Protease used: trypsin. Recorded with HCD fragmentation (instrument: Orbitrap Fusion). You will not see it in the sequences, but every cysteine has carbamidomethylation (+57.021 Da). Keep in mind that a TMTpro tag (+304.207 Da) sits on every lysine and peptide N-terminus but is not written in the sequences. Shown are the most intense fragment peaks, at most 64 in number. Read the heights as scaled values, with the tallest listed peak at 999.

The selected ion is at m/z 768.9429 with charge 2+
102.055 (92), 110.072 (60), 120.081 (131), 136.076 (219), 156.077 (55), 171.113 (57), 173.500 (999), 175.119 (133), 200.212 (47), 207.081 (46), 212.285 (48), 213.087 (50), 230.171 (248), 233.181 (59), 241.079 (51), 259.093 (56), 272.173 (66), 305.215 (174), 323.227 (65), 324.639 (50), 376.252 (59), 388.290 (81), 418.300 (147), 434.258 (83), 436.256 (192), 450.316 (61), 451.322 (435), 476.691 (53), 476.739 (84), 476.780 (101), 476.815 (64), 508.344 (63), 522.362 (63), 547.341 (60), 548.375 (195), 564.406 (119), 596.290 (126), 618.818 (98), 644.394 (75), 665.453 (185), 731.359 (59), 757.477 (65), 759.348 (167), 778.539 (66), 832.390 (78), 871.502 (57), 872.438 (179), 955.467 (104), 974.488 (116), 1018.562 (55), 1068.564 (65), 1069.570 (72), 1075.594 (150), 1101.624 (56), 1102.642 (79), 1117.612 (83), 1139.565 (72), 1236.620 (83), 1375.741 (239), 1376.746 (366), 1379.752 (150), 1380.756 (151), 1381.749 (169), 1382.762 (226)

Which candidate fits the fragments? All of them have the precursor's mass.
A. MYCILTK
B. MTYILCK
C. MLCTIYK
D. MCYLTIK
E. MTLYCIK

D.

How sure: 0.99
Labelled peaks: 136.076 -> Y immonium; 305.215 -> whole tag; 436.256 -> b1; 451.322 -> y1; 564.406 -> y2; 596.290 -> b2; 665.453 -> y3; 731.359 -> a3; 759.348 -> b3; 778.539 -> y4; 872.438 -> b4; 955.467 -> b5-H2O; 1068.564 -> b6-H2O; 1069.570 -> b6-H2O isotope; 1101.624 -> y6